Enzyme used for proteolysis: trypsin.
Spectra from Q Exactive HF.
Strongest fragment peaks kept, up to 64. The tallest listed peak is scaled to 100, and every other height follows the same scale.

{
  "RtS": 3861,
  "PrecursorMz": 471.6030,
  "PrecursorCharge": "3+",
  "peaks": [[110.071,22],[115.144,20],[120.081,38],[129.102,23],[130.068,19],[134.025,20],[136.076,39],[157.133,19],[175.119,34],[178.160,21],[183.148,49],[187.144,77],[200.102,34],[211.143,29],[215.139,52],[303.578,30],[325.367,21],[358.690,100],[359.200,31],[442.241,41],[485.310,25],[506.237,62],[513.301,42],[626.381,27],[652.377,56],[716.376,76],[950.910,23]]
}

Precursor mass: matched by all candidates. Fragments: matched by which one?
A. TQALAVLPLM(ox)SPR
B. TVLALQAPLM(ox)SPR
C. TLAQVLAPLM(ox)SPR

TLAQVLAPLM(ox)SPR, choice C. Matching the b and y ions to the spectrum gives 5 for A, 6 for B and 8 for C.

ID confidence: 99%
Annotation:
358.690	y6 2+
187.144	a2
716.376	y6
506.237	y4
652.377	y6-CH4SO
215.139	b2
183.148	PL-CO internal
513.301	b5
442.241	y8-NH3 2+
200.102	AQ internal
175.119	y1
359.200	y3
211.143	PL internal
626.381	b6
485.310	a5